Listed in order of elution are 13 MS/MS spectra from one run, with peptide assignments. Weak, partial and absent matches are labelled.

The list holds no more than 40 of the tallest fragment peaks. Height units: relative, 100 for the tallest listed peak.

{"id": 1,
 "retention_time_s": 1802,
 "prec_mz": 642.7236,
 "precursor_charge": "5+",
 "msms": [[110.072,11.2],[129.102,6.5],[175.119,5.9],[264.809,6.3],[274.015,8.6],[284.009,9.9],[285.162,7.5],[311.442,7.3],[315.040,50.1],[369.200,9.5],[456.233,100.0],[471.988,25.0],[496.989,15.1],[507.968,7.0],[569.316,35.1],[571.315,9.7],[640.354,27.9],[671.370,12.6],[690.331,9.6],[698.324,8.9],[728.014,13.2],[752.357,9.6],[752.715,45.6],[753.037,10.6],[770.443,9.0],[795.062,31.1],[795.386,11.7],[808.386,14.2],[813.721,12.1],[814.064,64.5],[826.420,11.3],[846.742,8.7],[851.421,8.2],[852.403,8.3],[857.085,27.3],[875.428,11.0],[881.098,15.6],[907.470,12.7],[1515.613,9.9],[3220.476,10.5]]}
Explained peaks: 175.119 is y1 +R, 369.200 is y3 +GH, 456.233 is y4 +S, 569.316 is y5 +L, 285.162 is y5^2, 640.354 is y6 +A, 826.420 is y8 +GE, 728.014 is y21^3, 813.721 is y24^3 +GSL, 846.742 is y25^3 +V, 129.102 is b2^2 +KK, 671.370 is b6, 770.443 is b7 +V, 571.315 is b11^2, 907.470 is b18^2, 795.062 is b23^3, 814.064 is b24^3 +G, 857.085 is b25^3 +E, 110.072 is immonium H
Best hit: KKGEDLVGSLNGGHANVHPSQEQGEALSGHR with an M+1 precursor
Reliability: good, 90%
Competing matches: none
Theoretical neutral mass: 3207.5769 Da
Protein: UV radiation resistance-associated gene protein (UVRAG, Q9P2Y5)
Protein positions: 563-593
Protein's organism: Homo sapiens
Residues whose order the peaks leave open: G3-L6, G8-L10, G12-H18, P19-Q23, G29-H30

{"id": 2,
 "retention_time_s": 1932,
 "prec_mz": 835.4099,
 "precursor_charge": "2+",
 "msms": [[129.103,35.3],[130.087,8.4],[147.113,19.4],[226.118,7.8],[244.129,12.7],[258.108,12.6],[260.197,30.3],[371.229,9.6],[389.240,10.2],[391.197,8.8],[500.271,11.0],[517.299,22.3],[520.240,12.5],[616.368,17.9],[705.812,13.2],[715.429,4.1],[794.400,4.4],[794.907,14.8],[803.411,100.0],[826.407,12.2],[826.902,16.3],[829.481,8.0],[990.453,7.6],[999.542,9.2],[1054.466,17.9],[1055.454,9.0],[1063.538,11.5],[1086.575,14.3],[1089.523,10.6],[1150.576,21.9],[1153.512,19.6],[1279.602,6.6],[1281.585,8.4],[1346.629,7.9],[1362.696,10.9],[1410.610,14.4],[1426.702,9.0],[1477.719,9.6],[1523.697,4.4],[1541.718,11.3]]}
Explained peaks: 147.113 is y1 +K, 260.197 is y2 +I, 389.240 is y3 +E, 517.299 is y4 +Q, 616.368 is y5 +V, 715.429 is y6 +V, 829.481 is y7 +N, 1063.538 is y9 +SM(ox), 1150.576 is y10 +S, 1279.602 is y11 +E, 1426.702 is y12 +F, 1541.718 is y13 +D, 244.129 is b2 +KD, 391.197 is b3 +F, 520.240 is b4 +E, 1054.466 is b9, 1153.512 is b10 +V, 1281.585 is b11 +Q, 1410.610 is b12 +E, 705.812 is b12^2, 1523.697 is b13 +I, 129.103 is y1-H2O, 130.087 is y1-NH3, 371.229 is y3-H2O, 500.271 is y4-NH3, 999.542 is y9-CH4SO, 1086.575 is y10-CH4SO, 1362.696 is y12-CH4SO, 1477.719 is y13-CH4SO, 226.118 is b2-H2O, 990.453 is b9-CH4SO, 1089.523 is b10-CH4SO, 1346.629 is b12-CH4SO, 803.411 is precursor-CH4SO^2, 826.407 is precursor-H2O^2, 826.902 is precursor-NH3^2, 258.108 is internal QE
Best hit: KDFESSM(ox)NVVQEIK
Reliability: firm, 99%
Competing matches: none
Theoretical neutral mass: 1668.8029 Da
Protein: Protein associated with UVRAG as autophagy enhancer (RUBCNL, Q9H714)
Protein positions: 382-395
Protein's organism: Homo sapiens
Residues whose order the peaks leave open: S6-M7

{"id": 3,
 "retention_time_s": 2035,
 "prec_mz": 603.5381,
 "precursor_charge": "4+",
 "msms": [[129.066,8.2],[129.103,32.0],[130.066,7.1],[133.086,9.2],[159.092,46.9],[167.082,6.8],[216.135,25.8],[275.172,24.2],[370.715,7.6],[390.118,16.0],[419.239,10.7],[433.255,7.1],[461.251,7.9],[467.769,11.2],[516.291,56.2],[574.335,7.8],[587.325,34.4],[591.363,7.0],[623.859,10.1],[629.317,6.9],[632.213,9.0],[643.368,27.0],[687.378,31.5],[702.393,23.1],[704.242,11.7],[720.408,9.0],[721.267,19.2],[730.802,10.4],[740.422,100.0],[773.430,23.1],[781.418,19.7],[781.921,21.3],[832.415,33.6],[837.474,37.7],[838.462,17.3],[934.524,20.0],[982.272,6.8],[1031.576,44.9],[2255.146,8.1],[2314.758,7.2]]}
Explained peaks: 643.368 is y5, 740.422 is y6 +P, 370.715 is y6^2, 837.474 is y7 +P, 419.239 is y7^2, 934.524 is y8 +P, 467.769 is y8^2, 1031.576 is y9 +P, 516.291 is y9^2, 623.859 is y11^2 +SK, 781.418 is y13^2 +WE, 721.267 is b6, 129.103 is y1-H2O, 390.118 is b3-NH3, 632.213 is b5-H2O, 704.242 is b6-NH3, 730.802 is b12-NH3^2, 216.135 is internal SK, 159.092 is immonium W, 781.921 is y13^2 13C
Best hit: QMM(ox)ENAEWESKPPPPGWRPK
Reliability: tentative, 55%
Competing matches: QM(ox)MENAEWESKPPPPGWRPK (speculative, 35%)
Protein: Phosphoinositide 3-kinase regulatory subunit 4 (PIK3R4, Q99570)
Protein positions: 963-982
Protein's organism: Homo sapiens

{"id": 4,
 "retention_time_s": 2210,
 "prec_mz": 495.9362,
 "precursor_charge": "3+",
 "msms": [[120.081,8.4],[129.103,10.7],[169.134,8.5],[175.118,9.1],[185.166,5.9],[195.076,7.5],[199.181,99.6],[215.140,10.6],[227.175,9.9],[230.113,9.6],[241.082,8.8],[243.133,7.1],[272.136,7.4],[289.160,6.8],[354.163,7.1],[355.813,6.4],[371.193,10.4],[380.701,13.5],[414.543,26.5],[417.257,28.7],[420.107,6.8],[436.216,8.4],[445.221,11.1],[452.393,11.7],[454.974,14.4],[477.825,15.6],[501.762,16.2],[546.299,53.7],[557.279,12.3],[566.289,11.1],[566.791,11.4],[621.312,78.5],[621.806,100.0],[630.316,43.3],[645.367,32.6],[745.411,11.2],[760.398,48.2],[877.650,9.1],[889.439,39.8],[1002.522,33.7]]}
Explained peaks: 175.118 is y1 +R, 289.160 is y2 +N, 417.257 is y3 +K, 546.299 is y4 +E, 645.367 is y5 +V, 760.398 is y6 +D, 380.701 is y6^2, 889.439 is y7 +E, 445.221 is y7^2, 1002.522 is y8 +L, 501.762 is y8^2, 566.289 is y9^2 +E, 630.316 is y10^2 +Q, 227.175 is b2 +LI, 272.136 is y2-NH3, 436.216 is y7-H2O^2, 557.279 is y9-H2O^2, 621.312 is y10-H2O^2, 621.806 is y10-NH3^2, 199.181 is a2, 215.140 is internal EL-CO, 243.133 is internal EL, 371.193 is internal IQE, 566.791 is y9^2 13C
Best hit: LIQELEDVEKNR
Reliability: firm, 99%
Competing matches: none
Theoretical neutral mass: 1484.7835 Da
Protein: Beclin-1 (BECN1, Q14457)
Protein positions: 194-205
Protein's organism: Homo sapiens
Residues whose order the peaks leave open: none

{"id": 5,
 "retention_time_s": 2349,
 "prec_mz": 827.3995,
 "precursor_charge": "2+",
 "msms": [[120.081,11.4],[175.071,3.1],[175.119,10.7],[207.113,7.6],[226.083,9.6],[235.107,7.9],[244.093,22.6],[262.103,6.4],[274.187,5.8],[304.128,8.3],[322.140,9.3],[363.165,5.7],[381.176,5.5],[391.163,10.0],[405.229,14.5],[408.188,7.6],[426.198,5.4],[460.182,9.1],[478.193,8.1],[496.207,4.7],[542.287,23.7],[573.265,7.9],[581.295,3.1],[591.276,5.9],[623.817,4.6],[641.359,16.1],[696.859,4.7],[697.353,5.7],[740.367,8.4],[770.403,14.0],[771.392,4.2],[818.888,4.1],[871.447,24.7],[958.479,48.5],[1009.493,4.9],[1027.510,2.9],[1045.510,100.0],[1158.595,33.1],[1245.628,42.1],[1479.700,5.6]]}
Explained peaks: 175.119 is y1 +R, 274.187 is y2 +V, 405.229 is y3 +M, 542.287 is y4 +H, 641.359 is y5 +V, 770.403 is y6 +E, 871.447 is y7 +T, 958.479 is y8 +S, 1045.510 is y9 +S, 1158.595 is y10 +L, 1245.628 is y11 +S, 696.859 is y12^2 +F, 740.367 is y13^2 +S, 175.071 is b2 +SS, 262.103 is b3 +S, 496.207 is b5 +FS, 244.093 is b3-H2O, 391.163 is b4-H2O, 478.193 is b5-H2O, 591.276 is b6-H2O, 818.888 is precursor-NH3^2, 207.113 is internal SF-CO, 235.107 is internal SF, 304.128 is internal SSF-H2O, 322.140 is internal SSF, 120.081 is immonium F
Best hit: SSSFSLSSTEVHMVR
Reliability: firm, 99%
Competing matches: none
Theoretical neutral mass: 1652.7828 Da
Protein: Protein associated with UVRAG as autophagy enhancer (RUBCNL, Q9H714)
Protein positions: 124-138
Protein's organism: Homo sapiens
Residues whose order the peaks leave open: none

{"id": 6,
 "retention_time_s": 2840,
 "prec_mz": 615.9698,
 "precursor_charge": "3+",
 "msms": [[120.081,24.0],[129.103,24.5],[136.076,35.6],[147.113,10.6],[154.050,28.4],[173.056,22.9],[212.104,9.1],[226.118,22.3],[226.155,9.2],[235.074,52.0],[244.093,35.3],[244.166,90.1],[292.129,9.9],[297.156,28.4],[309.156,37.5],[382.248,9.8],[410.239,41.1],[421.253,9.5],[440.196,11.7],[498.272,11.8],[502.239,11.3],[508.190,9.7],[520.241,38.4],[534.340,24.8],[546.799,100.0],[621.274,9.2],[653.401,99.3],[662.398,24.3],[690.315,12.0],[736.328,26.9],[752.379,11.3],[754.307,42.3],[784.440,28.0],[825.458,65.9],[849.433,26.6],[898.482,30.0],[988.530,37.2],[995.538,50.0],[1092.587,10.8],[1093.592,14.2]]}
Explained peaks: 147.113 is y1 +K, 244.166 is y2 +P, 653.401 is y6, 784.440 is y7 +M, 898.482 is y8 +N, 995.538 is y9 +P, 498.272 is y9^2, 1092.587 is y10 +P, 546.799 is y10^2, 235.074 is b2 +SM(ox), 754.307 is b7, 129.103 is y1-H2O, 226.155 is y2-H2O, 508.190 is b5-H2O, 621.274 is b6-H2O, 690.315 is b7-CH4SO, 212.104 is internal PN, 226.118 is internal PQ, 292.129 is internal FGS, 297.156 is internal PQA, 309.156 is internal PPN, 410.239 is internal PQAL, 440.196 is internal PPNM, 120.081 is immonium F, 1093.592 is y10 13C
Best hit: SM(ox)FGSLDPPNMPQALPK
Reliability: firm, 99%
Competing matches: none
Theoretical neutral mass: 1844.8801 Da
Protein: Phosphoinositide 3-kinase regulatory subunit 4 (PIK3R4, Q99570)
Protein positions: 861-877
Protein's organism: Homo sapiens
Residues whose order the peaks leave open: S1-M2, F3-D7, P12-L15

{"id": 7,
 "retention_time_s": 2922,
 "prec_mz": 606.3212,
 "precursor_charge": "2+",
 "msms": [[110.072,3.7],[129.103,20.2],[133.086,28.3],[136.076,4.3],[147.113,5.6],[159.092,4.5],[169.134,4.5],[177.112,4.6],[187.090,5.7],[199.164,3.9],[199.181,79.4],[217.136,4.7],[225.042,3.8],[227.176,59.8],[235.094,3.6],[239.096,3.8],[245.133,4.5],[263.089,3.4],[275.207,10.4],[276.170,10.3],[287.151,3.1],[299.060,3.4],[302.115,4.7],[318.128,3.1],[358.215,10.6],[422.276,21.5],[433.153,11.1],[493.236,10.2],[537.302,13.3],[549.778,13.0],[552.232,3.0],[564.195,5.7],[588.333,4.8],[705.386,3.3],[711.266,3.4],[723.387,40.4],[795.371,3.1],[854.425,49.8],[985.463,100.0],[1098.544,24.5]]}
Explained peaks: 147.113 is y1 +K, 275.207 is y2 +K, 422.276 is y3 +F, 537.302 is y4 +D, 723.387 is y5 +W, 854.425 is y6 +M, 985.463 is y7 +M, 493.236 is y7^2, 1098.544 is y8 +L, 549.778 is y8^2, 227.176 is b2 +IL, 358.215 is b3 +M, 129.103 is y1-H2O, 199.181 is a2, 217.136 is internal LM-CO, 235.094 is internal MM-CO, 245.133 is internal LM, 263.089 is internal MM, 276.170 is internal FK, 302.115 is internal WD, 318.128 is internal MW, 433.153 is internal MWD, 564.195 is internal MMWD, 159.092 is immonium W
Best hit: ILMMWDFKK
Reliability: firm, 99%
Competing matches: none
Theoretical neutral mass: 1210.6243 Da
Protein: Protein associated with UVRAG as autophagy enhancer (RUBCNL, Q9H714)
Protein positions: 475-483
Protein's organism: Homo sapiens
Residues whose order the peaks leave open: none

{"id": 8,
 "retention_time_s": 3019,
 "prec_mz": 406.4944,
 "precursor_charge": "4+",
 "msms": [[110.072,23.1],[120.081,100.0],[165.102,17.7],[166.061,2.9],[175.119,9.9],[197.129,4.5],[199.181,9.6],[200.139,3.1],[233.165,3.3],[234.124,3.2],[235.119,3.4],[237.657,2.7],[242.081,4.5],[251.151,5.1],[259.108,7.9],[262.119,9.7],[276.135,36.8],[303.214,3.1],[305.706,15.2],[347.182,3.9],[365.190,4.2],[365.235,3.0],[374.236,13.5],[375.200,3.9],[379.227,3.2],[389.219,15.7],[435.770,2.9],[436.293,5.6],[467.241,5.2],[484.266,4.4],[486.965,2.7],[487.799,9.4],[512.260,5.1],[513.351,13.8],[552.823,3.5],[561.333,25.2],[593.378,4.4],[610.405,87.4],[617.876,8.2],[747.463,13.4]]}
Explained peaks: 175.119 is y1 +R, 303.214 is y2 +K, 513.351 is y4 +PL, 610.405 is y5 +P, 305.706 is y5^2, 747.463 is y6 +H, 374.236 is y6^2, 487.799 is y8^2 +NI, 561.333 is y9^2 +F, 617.876 is y10^2 +I, 276.135 is b2 +FQ, 389.219 is b3 +I, 200.139 is y3-NH3^2, 593.378 is y5-NH3, 552.823 is y9-NH3^2, 259.108 is b2-NH3, 234.124 is internal FN-CO, 235.119 is internal HP, 251.151 is internal IH, 262.119 is internal FN, 375.200 is internal IFN, 436.293 is internal PPLK, 512.260 is internal FNIH, 110.072 is immonium H, 120.081 is immonium F
Best hit: FQIIFNIHPPLKR
Reliability: firm, 99%
Competing matches: none
Theoretical neutral mass: 1621.9457 Da
Protein: Protein associated with UVRAG as autophagy enhancer (RUBCNL, Q9H714)
Protein positions: 411-423
Protein's organism: Homo sapiens
Residues whose order the peaks leave open: F1-Q2, N6-I7, P10-L11

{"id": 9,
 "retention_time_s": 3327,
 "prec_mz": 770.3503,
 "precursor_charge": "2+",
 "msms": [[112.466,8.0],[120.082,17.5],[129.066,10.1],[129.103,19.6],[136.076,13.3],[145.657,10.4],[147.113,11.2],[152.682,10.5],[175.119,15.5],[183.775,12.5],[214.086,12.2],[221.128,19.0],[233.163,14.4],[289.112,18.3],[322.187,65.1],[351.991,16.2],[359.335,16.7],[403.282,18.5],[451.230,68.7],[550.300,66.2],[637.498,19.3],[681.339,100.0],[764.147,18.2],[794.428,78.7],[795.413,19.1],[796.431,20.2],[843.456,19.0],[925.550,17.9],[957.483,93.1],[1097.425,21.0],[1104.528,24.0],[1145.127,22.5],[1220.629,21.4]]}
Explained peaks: 175.119 is y1 +R, 322.187 is y2 +F, 451.230 is y3 +E, 550.300 is y4 +V, 681.339 is y5 +M, 794.428 is y6 +L, 957.483 is y7 +Y, 1104.528 is y8 +M(ox), 289.112 is b3 +SSN, 120.082 is immonium F, 136.076 is immonium Y
Best hit: SSNFM(ox)YLMVEFR
Reliability: firm, 99%
Competing matches: none
Theoretical neutral mass: 1538.6898 Da
Protein: Phosphatidylinositol 3-kinase catalytic subunit type 3 (PIK3C3, Q8NEB9)
Protein positions: 211-222
Protein's organism: Homo sapiens
Residues whose order the peaks leave open: S1-N3

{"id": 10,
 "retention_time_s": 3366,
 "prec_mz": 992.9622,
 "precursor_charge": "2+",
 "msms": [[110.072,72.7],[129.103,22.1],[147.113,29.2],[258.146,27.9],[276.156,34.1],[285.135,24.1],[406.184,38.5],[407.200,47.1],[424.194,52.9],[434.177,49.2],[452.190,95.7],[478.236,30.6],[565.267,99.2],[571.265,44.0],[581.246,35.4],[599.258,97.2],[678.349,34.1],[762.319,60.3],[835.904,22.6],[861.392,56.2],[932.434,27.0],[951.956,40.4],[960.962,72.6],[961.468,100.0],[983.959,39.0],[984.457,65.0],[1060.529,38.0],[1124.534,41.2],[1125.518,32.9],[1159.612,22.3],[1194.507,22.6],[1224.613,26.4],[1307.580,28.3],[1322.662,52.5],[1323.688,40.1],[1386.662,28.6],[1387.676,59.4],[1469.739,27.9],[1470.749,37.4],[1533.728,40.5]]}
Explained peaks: 147.113 is y1 +K, 276.156 is y2 +E, 407.200 is y3 +M, 478.236 is y4 +A, 565.267 is y5 +S, 678.349 is y6 +I, 1124.534 is y10, 1386.662 is y12 +YV, 1533.728 is y13 +F, 835.904 is y14^2 +H, 452.190 is b4, 599.258 is b5 +F, 762.319 is b6 +Y, 861.392 is b7 +V, 932.434 is b8 +A, 1194.507 is b10 +DM(ox), 1307.580 is b11 +I, 129.103 is y1-H2O, 258.146 is y2-H2O, 1159.612 is y11-CH4SO, 1322.662 is y12-CH4SO, 1469.739 is y13-CH4SO, 434.177 is b4-H2O, 581.246 is b5-H2O, 424.194 is a4, 571.265 is a5, 960.962 is precursor-CH4SO^2, 983.959 is precursor-H2O^2, 984.457 is precursor-NH3^2, 285.135 is internal HF, 110.072 is immonium H, 961.468 is precursor-CH4SO^2 13C, 1470.749 is y13-CH4SO 13C
Best hit: ENAHFYVADM(ox)IISAMEK
Reliability: firm, 99%
Competing matches: none
Theoretical neutral mass: 1983.9070 Da
Protein: Protein associated with UVRAG as autophagy enhancer (RUBCNL, Q9H714)
Protein positions: 207-223
Protein's organism: Homo sapiens
Residues whose order the peaks leave open: E1-A3, D9-M10

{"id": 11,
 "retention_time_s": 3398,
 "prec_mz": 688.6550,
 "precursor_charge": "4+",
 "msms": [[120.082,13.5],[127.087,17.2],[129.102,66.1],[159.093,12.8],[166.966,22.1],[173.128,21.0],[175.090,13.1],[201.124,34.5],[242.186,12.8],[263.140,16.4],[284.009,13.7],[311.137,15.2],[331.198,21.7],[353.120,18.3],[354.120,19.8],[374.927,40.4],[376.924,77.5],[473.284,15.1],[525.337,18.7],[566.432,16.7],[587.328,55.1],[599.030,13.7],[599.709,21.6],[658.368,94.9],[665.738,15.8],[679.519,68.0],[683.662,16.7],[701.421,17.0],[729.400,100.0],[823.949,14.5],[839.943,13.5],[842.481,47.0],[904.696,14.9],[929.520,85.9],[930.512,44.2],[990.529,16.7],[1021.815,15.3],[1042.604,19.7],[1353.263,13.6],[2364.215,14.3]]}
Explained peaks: 473.284 is y4, 587.328 is y5 +N, 658.368 is y6 +A, 729.400 is y7 +A, 842.481 is y8 +L, 929.520 is y9 +S, 1042.604 is y10 +L, 175.090 is a2
Best hit: AMLKVQEDIKALKQLLSLAANGIQR
Reliability: good, 90%
Competing matches: none
Theoretical neutral mass: 2750.5841 Da
Protein: Nucleoporin p58/p45 (NUP58, Q9BVL2)
Protein positions: 279-303
Protein's organism: Homo sapiens
Residues whose order the peaks leave open: A1-L15, G22-R25

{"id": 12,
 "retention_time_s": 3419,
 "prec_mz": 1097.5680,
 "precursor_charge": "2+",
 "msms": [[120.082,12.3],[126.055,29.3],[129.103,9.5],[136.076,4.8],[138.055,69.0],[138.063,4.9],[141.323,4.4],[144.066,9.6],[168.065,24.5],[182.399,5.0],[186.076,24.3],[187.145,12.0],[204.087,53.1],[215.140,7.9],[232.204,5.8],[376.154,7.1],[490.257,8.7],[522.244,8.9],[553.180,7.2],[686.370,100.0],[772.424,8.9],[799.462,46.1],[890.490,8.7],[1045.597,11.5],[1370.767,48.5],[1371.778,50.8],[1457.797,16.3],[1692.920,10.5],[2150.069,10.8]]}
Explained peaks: 490.257 is y4, 686.370 is y6 +PV, 799.462 is y7 +L, 1045.597 is y9 +FV, 1370.767 is y12 +PEV, 1457.797 is y13 +S, 215.140 is b2 +TI, 129.103 is y1-H2O, 187.145 is a2, 120.082 is immonium F, 1371.778 is y12 13C
Best hit: TISSNSFSPEVFVLPVDVEK
Reliability: good, 90%
Competing matches: none
Theoretical neutral mass: 2193.1205 Da
Protein: Protein associated with UVRAG as autophagy enhancer (RUBCNL, Q9H714)
Protein positions: 187-206
Protein's organism: Homo sapiens
Residues whose order the peaks leave open: T1-I2, S3-F7, P9-V11, F12-V13, P15-V16, D17-K20

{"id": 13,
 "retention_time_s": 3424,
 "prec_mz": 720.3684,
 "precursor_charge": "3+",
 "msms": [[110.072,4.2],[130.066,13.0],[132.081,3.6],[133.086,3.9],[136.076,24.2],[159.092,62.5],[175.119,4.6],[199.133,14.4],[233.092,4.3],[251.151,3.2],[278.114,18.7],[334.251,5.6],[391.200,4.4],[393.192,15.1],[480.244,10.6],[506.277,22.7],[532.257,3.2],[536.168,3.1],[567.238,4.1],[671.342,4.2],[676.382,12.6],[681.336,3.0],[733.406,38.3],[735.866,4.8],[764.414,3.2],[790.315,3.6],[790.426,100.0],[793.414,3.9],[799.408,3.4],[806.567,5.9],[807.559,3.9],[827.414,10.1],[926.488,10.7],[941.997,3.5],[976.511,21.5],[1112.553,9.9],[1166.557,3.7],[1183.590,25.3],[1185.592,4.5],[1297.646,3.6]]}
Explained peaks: 175.119 is y1 +R, 393.192 is y3 +MS, 506.277 is y4 +L, 676.382 is y6 +GL, 733.406 is y7 +G, 790.426 is y8 +G, 976.511 is y9 +W, 278.114 is b2 +YN, 391.200 is b3 +L, 827.414 is b6 +WLH, 926.488 is b7 +V, 1112.553 is b9 +DA, 1183.590 is b10 +A, 480.244 is y9-NH3^2, 1166.557 is b10-NH3, 251.151 is internal LH, 110.072 is immonium H, 136.076 is immonium Y, 159.092 is immonium W
Best hit: YNLWLHVDAAWGGGLLMSR
Reliability: firm, 99%
Competing matches: none
Theoretical neutral mass: 2158.0782 Da
Protein: Glutamate decarboxylase 1 (GAD1, Q99259)
Protein positions: 366-384
Protein's organism: Homo sapiens
Residues whose order the peaks leave open: Y1-N2, W4-H6, D8-A9, G14-L15, M17-S18

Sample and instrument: This one is from Homo sapiens. Digestion enzyme: trypsin. Frag. method: HCD.